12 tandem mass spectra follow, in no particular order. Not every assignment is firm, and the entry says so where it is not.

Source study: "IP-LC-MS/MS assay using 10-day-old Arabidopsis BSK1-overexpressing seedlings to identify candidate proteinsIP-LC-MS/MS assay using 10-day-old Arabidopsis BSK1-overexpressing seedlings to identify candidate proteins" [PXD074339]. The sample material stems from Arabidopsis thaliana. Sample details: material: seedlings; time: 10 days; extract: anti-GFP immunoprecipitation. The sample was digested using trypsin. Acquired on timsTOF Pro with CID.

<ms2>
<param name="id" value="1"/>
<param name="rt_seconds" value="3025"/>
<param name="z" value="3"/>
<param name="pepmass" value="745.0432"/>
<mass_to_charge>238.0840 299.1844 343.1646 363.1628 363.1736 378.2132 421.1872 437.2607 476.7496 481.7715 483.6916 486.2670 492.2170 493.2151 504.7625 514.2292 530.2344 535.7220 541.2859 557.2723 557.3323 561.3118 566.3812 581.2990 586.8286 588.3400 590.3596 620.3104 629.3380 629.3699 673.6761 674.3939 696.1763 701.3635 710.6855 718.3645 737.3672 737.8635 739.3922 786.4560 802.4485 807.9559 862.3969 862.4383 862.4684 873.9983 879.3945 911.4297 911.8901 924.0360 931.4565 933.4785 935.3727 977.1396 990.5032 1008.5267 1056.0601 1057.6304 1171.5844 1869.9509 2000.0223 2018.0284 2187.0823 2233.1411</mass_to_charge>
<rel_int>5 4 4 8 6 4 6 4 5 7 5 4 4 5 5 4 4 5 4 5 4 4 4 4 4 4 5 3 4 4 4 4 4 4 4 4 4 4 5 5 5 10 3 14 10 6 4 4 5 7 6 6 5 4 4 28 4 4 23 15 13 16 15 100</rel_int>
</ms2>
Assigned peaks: y5 588.3400, y9 1008.5267, y9(2+) 504.7625, y10 1171.5844, y17 2018.0284, b3 363.1628, b4 492.2170, b5 620.3104, b7 862.4383, y8-H2O 933.4785, y9-H2O 990.5032, y15-H2O(2+) 862.4684, y17-H2O 2000.0223, b8-H2O 931.4565
Interpretation: [Carbamidomethyl]-SAFEKLESIYGSFEKPSEK, probability 35%
Neutral mass: 2232.108 Da

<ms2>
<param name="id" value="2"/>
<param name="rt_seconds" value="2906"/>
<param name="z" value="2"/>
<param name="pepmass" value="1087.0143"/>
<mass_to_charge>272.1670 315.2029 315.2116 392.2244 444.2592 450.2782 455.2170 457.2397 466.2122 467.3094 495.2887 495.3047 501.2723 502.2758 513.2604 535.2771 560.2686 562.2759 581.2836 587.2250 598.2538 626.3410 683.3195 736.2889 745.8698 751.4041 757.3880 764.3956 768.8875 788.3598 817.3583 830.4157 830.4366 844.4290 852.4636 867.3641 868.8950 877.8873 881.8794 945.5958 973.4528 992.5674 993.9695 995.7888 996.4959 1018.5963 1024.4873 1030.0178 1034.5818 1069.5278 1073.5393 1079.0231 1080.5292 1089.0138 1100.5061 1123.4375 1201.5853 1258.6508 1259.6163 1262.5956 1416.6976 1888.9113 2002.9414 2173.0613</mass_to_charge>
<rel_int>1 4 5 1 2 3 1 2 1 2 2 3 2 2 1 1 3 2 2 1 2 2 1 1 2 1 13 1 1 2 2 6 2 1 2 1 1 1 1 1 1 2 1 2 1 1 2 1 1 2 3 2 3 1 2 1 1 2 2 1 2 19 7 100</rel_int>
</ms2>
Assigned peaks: y3 315.2029, y4 444.2592, y5 501.2723, y9 830.4157, y12 1201.5853, y15 1416.6976, y19 1888.9113, y20 2002.9414, b5 495.2887, b6 626.3410, b7 757.3880, b8 844.4290, precursor 2173.0613, internal-PIMMS 560.2686
Interpretation: GINPIMMSAGELESGNAGEPAK, probability 90%
Explained intensity: 65%; Backbone bonds with an ion: 11 of 21; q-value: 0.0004; Neutral mass: 2172.014 Da; Stretches of unproven order: G1-I2, P4-I5, A9-G10, E11-E13, S14-A17, P20-K22

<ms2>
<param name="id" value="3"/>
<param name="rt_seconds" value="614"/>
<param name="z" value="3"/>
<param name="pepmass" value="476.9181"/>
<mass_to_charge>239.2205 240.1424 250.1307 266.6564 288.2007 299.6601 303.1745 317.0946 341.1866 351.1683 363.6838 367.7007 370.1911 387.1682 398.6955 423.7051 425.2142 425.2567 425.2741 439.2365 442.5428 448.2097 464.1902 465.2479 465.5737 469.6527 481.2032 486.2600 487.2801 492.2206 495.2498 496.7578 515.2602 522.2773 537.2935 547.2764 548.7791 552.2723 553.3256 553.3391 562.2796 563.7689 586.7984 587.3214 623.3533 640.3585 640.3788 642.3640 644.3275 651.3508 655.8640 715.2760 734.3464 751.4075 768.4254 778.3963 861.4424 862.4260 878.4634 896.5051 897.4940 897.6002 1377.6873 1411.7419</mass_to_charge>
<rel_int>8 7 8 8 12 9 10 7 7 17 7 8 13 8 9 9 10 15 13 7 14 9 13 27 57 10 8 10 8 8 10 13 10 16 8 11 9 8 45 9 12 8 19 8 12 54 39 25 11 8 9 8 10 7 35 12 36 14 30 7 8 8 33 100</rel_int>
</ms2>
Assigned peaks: y4 553.3256, y5 640.3585, y6 768.4254, y8(2+) 522.2773, y9(2+) 586.7984, y7-H2O 878.4634, b4-H2O 515.2602
Interpretation: QKEFQQSQHLR, probability 99%
Explained intensity: 21%; Backbone bonds with an ion: 5 of 10; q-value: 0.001; Neutral mass: 1427.732 Da; Stretches of unproven order: Q1-K2, F4-Q5, Q8-R11

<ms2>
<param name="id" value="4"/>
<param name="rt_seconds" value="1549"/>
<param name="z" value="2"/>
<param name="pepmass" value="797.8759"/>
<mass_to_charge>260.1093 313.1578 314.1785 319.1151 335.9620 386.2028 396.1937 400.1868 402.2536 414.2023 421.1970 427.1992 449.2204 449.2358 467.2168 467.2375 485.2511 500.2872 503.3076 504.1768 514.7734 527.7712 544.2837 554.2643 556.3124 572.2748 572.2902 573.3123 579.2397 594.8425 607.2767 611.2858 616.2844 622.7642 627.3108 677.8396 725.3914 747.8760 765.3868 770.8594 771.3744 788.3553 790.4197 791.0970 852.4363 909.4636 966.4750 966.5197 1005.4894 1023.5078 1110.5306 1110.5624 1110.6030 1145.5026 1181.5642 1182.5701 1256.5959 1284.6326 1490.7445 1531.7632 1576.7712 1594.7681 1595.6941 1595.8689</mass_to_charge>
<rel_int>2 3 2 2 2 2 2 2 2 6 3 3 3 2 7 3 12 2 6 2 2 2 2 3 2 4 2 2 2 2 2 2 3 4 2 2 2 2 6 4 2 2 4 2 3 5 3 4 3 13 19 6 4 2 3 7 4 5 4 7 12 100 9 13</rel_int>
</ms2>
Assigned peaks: y3 402.2536, y4 503.3076, y6 765.3868, y7 852.4363, y8 909.4636, y9 966.4750, y10 1023.5078, y11 1110.5306, y12 1181.5642, b4 313.1578, b5 414.2023, b7 572.2748, y10-H2O 1005.4894, b5-H2O 396.1937, b6-H2O 467.2375, b7-H2O 554.2643, b8-H2O 611.2858, precursor 1594.7681
Interpretation: GPSATASGGGSFDTLNR, probability 90%
Explained intensity: 52%; Backbone bonds with an ion: 10 of 16; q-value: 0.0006; Neutral mass: 1593.737 Da; Stretches of unproven order: G1-A4, F12-D13, L15-R17

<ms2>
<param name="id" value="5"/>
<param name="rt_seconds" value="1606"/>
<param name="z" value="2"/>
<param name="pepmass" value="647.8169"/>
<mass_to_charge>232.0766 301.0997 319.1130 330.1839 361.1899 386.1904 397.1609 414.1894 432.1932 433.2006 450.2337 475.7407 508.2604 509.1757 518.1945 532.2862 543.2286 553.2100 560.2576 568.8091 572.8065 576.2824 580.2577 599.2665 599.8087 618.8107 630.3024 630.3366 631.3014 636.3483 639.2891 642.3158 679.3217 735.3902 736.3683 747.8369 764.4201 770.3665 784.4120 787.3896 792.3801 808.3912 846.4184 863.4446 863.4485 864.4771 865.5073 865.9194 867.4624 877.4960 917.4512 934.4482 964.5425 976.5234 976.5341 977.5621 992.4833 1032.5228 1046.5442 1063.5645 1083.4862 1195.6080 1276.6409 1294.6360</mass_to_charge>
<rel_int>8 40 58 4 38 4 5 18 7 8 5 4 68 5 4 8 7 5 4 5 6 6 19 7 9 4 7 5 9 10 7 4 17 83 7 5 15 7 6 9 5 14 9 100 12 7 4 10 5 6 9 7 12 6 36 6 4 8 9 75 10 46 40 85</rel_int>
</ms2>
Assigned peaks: y3 361.1899, y4 508.2604, y5 636.3483, y6 764.4201, y7 877.4960, y8 1063.5645, y8(2+) 532.2862, b2 232.0766, b6 787.3896, b7 934.4482, y8-NH3 1046.5442, b6-NH3 770.3665, b7-NH3 917.4512, precursor 1294.6360
Interpretation: C[Carbamidomethyl]AWIQKFGER, probability 75%
Neutral mass: 1293.619 Da

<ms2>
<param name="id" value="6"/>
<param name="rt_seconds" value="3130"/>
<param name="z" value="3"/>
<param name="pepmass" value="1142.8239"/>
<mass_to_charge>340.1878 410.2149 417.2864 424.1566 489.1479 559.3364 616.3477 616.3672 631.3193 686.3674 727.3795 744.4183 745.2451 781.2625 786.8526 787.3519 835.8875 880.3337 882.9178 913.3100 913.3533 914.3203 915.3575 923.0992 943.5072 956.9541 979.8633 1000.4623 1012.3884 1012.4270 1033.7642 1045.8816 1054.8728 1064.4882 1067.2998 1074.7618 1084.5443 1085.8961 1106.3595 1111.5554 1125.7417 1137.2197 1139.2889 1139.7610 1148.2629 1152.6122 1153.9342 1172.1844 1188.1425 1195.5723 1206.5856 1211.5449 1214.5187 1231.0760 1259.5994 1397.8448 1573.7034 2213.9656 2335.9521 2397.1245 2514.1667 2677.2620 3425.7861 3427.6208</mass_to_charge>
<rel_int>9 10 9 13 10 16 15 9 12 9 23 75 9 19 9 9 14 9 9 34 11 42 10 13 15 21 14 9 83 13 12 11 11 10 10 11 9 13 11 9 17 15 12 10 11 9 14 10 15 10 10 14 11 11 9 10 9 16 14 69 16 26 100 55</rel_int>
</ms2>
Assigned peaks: y7 913.3100, y8 1012.3884, b5 559.3364, b6 616.3477, b7 744.4183, b10 1084.5443, b23 2514.1667, b24 2677.2620, b7-NH3 727.3795, b11-H2O 1195.5723, b22-H2O 2397.1245, internal-PLE 340.1878, internal-EDED 489.1479
Interpretation: LFALNGQPNEEDEDPLESESSIVYDDEEEN, probability 60%
Neutral mass: 3425.450 Da

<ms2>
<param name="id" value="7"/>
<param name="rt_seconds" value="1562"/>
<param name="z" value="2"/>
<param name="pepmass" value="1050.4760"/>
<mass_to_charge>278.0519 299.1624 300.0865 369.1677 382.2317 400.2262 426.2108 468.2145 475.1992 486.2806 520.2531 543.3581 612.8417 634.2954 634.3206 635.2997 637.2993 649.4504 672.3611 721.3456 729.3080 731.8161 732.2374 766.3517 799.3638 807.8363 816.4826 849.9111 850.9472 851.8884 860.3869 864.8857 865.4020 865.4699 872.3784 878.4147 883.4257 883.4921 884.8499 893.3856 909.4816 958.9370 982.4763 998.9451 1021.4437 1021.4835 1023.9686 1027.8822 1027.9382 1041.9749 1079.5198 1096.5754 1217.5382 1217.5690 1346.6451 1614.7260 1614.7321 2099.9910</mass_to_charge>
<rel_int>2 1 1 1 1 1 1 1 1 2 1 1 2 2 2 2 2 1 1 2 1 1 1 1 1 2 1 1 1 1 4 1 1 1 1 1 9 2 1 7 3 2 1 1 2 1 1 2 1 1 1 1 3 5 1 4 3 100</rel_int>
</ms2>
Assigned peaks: y6 520.2531, y8 634.2954, y11 893.3856, y12 1021.4437, y14 1217.5690, y19 1614.7260, b10 883.4257, y19-NH3(2+) 799.3638, b10-H2O 865.4020, precursor-NH3(2+) 1041.9749, precursor 2099.9910
Interpretation: AIDVSGPDGAPVQGN[Deamidated]SGGGSSGGR, probability 85%
Explained intensity: 65%; Backbone bonds with an ion: 6 of 23; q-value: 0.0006; Neutral mass: 2098.937 Da; Stretches of unproven order: A1-S5, G6-A10, P11-V12, G14-S16, G19-R24

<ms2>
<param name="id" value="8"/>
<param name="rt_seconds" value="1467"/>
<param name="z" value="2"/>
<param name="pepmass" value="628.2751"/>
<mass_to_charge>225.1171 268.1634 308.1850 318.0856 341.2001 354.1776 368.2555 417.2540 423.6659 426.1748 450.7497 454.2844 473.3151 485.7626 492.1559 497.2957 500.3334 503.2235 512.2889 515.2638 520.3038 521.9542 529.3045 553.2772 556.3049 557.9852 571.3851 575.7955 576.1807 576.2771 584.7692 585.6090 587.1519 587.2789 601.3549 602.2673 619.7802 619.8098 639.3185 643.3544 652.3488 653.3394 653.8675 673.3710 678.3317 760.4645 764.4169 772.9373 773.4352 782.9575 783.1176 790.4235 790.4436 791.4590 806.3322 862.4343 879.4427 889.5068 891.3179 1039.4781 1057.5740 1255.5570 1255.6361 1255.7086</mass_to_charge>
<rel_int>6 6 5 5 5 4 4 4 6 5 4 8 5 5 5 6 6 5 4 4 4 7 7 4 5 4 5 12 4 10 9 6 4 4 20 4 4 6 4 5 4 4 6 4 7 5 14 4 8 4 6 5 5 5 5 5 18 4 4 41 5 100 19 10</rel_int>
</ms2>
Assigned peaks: y2 341.2001, y3 454.2844, y4 601.3549, y5 764.4169, y6 879.4427, y7 1039.4781, y8(2+) 584.7692, y6-NH3 862.4343, precursor-NH3(2+) 619.7802, precursor 1255.5570, internal-DYF 426.1748
Interpretation: SEC[Carbamidomethyl]DYFLH[Carbamidomethyl]K, probability 70%
Neutral mass: 1254.536 Da

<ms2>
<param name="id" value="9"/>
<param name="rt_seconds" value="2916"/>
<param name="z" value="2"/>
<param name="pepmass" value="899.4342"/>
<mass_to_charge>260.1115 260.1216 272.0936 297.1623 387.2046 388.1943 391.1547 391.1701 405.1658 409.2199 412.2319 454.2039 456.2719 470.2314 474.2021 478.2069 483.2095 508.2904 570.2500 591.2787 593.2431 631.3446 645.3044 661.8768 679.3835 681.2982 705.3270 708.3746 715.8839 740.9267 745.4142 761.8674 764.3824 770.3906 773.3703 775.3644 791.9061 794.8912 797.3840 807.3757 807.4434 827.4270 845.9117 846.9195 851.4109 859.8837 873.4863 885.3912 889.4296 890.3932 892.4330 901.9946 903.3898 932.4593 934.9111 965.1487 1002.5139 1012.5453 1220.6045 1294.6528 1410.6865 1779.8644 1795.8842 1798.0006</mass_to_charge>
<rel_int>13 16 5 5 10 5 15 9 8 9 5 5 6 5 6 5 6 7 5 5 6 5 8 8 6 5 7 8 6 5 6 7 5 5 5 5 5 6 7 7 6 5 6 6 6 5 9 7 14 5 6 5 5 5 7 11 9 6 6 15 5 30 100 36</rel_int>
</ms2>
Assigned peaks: y3 409.2199, y4 508.2904, y6 708.3746, y7 807.4434, y12 1294.6528, b2 260.1115, b3 391.1547, b5 591.2787, b8-NH3 903.3898
Interpretation: VC[Carbamidomethyl]MISNNTAVAEVFSR, probability 90%
Explained intensity: 14%; Backbone bonds with an ion: 8 of 15; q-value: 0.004; Neutral mass: 1796.854 Da; Stretches of unproven order: V1-C2, N6-A9, A11-E12, F14-R16

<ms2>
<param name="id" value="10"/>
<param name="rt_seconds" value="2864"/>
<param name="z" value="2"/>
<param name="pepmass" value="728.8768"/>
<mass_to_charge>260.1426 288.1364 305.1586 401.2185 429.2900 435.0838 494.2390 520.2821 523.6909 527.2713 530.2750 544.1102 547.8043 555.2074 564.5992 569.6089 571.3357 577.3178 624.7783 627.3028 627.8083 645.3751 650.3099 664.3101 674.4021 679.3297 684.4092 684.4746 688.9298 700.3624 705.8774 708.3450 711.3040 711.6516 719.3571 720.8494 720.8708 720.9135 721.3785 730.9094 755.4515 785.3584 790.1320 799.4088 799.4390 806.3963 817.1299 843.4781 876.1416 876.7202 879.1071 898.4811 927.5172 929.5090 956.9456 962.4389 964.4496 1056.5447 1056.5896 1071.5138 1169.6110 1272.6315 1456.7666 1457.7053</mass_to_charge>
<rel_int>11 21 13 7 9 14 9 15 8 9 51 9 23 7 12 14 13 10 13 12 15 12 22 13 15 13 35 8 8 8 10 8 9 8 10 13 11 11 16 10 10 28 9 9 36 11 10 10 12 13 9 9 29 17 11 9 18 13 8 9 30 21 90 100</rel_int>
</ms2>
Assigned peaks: y6 684.4092, y7 799.4390, b2 288.1364, b3 401.2185, b9 1056.5447, a2 260.1426
Interpretation: WTLEQN[Deamidated]GLLEPR, probability 80%
Neutral mass: 1455.739 Da

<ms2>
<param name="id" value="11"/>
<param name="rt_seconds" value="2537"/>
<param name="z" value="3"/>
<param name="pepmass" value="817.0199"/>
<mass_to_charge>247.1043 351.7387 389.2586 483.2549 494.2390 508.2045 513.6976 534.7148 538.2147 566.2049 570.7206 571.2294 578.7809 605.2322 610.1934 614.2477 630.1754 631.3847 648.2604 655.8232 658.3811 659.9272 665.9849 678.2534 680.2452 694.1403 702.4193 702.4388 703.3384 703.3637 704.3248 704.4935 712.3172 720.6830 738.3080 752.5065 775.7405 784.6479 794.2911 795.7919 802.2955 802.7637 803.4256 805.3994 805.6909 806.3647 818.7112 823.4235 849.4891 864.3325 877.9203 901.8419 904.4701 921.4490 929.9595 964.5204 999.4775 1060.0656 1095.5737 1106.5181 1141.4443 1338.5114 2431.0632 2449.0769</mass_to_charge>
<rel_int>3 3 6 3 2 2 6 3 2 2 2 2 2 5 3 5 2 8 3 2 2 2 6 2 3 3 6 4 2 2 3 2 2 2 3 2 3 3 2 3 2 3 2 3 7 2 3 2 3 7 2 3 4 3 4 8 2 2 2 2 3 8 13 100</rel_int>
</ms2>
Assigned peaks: y3 389.2586, y5 631.3847, y6 702.4193, y7 849.4891, y8 964.5204, b8(2+) 513.6976, b9(2+) 570.7206, y12-H2O(2+) 703.3384, b10-H2O(2+) 605.2322, precursor 2449.0769
Interpretation: C[Carbamidomethyl]FYHSGQ[Ammonia-loss]YNSEEDFAELNKK, probability 30% / C[Carbamidomethyl]FYHSGQYN[Ammonia-loss]SEEDFAELNKK, probability 10%
Localization is not certain.
Neutral mass: 2448.038 Da

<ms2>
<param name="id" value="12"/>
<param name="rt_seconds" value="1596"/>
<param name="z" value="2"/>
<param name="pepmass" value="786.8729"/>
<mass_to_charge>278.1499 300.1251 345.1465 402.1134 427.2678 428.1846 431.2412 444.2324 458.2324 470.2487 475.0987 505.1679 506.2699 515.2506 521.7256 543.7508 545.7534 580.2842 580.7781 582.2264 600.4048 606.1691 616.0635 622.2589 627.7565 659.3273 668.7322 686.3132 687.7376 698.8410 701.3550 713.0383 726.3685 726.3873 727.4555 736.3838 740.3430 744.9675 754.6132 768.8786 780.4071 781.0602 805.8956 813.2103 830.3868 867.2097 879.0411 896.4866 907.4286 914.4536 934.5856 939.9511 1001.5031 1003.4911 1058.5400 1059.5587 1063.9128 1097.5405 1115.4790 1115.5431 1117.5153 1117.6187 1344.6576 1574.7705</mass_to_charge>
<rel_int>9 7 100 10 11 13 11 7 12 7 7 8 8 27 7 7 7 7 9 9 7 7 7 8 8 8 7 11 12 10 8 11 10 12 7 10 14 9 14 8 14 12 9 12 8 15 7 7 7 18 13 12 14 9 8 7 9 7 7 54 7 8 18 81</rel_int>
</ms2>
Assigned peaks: y6 726.3685, y8 914.4536, y9 1001.5031, y11 1115.5431, b3 345.1465, b4 458.2324, b5 515.2506, y4-H2O 506.2699, y11-H2O 1097.5405, y14-H2O(2+) 698.8410
Interpretation: [Carbamidomethyl]-TADLGGSSTTTEFTK, probability 40%
Neutral mass: 1571.731 Da